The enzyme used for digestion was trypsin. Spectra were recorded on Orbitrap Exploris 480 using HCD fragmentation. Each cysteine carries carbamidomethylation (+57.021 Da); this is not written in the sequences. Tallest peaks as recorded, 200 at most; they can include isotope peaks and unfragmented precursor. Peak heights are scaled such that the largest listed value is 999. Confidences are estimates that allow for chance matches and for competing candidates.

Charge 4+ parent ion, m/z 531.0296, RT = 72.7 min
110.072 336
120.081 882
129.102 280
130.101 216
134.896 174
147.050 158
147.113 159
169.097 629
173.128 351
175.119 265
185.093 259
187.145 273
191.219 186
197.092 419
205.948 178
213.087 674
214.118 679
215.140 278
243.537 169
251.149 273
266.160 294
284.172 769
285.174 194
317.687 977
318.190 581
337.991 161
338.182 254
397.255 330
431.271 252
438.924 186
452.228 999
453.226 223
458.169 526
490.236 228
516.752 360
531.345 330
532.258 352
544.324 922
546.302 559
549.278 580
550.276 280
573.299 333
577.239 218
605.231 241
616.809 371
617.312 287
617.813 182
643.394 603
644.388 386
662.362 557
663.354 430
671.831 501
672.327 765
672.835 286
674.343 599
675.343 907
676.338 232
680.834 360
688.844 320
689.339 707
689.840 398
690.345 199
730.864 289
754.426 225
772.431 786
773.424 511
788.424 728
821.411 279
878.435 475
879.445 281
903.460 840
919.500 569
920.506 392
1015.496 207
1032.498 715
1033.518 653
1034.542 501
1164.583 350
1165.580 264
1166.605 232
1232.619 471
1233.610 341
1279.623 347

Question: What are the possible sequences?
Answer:
1) SLHNPIVQSLEDLEDQKR: 99%

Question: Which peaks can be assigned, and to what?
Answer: immonium H = 110.07, a2 = 173.13, y1 = 175.12, b3 = 338.18, y3 = 431.27, b4 = 452.23, y8^2 = 516.75, y4 = 546.30, b5 = 549.28, y9^2 = 573.30, y10^2 = 616.81, y10^2 iso1 = 617.31, y10^2 iso2 = 617.81, b6 = 662.36, y11-H2O^2 = 671.83, y11-NH3^2 = 672.33, y5 = 675.34, y11^2 = 680.83, y6 = 788.42, y7 = 903.46, y8 = 1032.50, y10 = 1232.62
Further peaks fit a co-eluting peptide: VNPDMNFEVFIHK/3 at m/z 530.60, with y1 = 147.11, b2 = 214.12, y2 = 284.17, y3 = 397.26, y4 = 544.32, y5 = 643.39, y6 = 772.43, y7 = 919.50, y9 = 1164.58